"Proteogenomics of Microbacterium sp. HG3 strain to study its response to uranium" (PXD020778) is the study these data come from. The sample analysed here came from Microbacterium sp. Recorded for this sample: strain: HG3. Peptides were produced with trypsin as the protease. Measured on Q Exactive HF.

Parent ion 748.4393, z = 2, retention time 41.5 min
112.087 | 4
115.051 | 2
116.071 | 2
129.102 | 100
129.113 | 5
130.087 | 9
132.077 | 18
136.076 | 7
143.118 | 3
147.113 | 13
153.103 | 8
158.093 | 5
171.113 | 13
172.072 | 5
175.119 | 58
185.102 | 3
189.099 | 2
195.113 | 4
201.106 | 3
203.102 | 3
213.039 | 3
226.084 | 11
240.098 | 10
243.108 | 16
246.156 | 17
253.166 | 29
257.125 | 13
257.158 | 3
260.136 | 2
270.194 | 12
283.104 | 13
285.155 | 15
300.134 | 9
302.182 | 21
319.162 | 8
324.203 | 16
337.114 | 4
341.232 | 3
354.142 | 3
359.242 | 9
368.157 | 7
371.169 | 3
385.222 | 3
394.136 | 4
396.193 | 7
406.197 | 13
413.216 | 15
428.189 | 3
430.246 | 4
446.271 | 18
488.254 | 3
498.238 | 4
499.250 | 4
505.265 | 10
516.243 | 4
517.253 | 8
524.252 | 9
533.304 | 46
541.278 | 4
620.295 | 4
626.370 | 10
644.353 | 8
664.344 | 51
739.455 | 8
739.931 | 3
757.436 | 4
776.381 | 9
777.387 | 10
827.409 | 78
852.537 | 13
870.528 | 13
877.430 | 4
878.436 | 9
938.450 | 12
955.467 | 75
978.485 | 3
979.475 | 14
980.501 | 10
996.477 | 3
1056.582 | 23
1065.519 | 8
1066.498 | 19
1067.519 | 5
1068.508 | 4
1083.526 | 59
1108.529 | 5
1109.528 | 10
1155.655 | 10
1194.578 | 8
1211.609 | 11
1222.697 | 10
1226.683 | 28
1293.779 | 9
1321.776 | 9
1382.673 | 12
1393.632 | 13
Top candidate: IRAVGELIQNQVR
Estimated confidence: near certain
Next best: nothing close
Theoretical neutral mass: 1494.8631 Da
Precursor error: +0.7 ppm
Cleavages seen: 8 of 12
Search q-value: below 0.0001
Stretches of unproven order: I1-R2, G5-E6, Q9-Q11
Peaks accounted for:
- 175.12: y1
- 644.35: y5
- 757.44: y6
- 870.53: y7
- 1056.58: y9
- 1155.66: y10
- 1226.68: y11
- 270.19: b2
- 341.23: b3
- 626.37: b6
- 739.46: b7
- 852.54: b8
- 1222.70: b11
- 1321.78: b12
- 158.09: y1-NH3
- 257.16: y2-NH3
- 385.22: y3-NH3
- 253.17: b2-NH3
- 324.20: b3-NH3
- 1293.78: a12
- 739.93: p-NH3(2+)
- 371.17: internal-QNQ
- 112.09: imm R-NH3
- 129.11: imm R